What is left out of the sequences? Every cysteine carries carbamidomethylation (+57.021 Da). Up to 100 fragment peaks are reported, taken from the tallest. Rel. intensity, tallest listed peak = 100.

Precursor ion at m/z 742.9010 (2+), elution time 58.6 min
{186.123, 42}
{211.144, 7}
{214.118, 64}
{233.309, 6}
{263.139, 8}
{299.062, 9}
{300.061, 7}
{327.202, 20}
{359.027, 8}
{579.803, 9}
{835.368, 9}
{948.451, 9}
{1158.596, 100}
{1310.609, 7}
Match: NVIPIIWDDMLR (confidence 90%)
Modified residues: none
Molecular formula: C68H109N17O18S
Monoisotopic mass: 1483.7857 Da
Bond coverage: 4 of 11
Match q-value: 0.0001
Protein: beta-N-acetylhexosaminidase (NEZAVI_LOCUS3637, A0A9P0E5Y4)
Location: 302-313
Species: Nezara viridula
Neutral mass: 1483.787 Da
Matched peaks: a(2) 186.123, internal IP 211.144, b(2) 214.118, b(3) 327.202, y(9)^2+ 579.803, y(6) 835.368, y(7) 948.451, y(9) 1158.596

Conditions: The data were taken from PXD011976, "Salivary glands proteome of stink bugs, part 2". Species: Nezara viridula. Conditions of this sample: material: salivary glands; sex and stage: mature female; extract: soluble protein extract, trypsin digest. The protein sample was treated with trypsin for digestion. Instrument = Q Exactive Plus.